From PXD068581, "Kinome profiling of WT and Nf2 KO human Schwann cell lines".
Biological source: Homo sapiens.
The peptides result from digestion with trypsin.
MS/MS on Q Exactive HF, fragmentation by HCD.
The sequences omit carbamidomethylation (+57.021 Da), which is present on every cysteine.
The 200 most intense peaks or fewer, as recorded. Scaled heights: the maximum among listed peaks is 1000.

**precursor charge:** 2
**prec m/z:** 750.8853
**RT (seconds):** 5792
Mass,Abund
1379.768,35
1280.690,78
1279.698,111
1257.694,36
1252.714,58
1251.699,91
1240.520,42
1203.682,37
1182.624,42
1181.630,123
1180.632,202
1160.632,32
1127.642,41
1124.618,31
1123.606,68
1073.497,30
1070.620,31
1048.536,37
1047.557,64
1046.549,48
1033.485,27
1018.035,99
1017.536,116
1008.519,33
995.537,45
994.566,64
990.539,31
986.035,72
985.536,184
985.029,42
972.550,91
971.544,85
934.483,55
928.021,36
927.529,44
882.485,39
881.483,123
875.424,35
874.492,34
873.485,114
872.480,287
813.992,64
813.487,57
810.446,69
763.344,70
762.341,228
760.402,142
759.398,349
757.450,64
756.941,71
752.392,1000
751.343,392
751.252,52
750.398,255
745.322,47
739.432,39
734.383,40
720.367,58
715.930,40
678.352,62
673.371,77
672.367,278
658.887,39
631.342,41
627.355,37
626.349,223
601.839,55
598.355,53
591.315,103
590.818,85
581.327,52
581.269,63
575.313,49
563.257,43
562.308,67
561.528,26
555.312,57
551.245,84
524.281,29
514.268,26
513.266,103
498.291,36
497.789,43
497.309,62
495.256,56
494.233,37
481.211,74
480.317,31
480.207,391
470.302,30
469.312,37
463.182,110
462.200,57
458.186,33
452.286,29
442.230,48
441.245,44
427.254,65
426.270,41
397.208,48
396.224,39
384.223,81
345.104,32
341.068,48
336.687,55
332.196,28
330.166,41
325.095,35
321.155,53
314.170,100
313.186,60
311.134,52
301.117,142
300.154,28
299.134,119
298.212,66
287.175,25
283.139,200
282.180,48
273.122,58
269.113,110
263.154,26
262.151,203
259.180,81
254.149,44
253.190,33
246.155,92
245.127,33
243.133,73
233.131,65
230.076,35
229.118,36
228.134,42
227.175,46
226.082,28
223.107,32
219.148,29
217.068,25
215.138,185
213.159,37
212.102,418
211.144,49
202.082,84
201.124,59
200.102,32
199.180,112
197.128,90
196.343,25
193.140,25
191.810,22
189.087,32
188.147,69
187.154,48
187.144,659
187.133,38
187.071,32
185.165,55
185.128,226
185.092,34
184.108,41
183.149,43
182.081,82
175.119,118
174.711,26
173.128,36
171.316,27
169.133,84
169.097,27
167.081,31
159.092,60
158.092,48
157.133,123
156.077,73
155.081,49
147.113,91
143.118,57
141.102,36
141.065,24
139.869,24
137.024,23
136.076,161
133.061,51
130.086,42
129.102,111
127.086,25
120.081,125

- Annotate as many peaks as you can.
  182.081,y1
269.113,y2
480.207,y4
551.245,y5
762.341,y7
875.424,y8
185.128,b2
298.212,b3
427.254,b4
555.312,b6
626.349,b7
739.432,b8
462.200,y4-H2O
463.182,y4-NH3
157.133,a2
598.355,a7
136.076,immonium Y
481.211,y4 13C
627.355,b7 13C
763.344,y7 13C

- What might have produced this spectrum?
  ALLEAGALPNAPNSY
Reliability: 0.99
Competing matches: nothing close

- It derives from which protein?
  Cyclin-dependent kinase inhibitor 2A (CDKN2A, P42771), residues 30 to 44.

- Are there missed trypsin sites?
  No missed cleavages.

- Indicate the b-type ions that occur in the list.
  b2, b3, b4, b6, b7 and b8.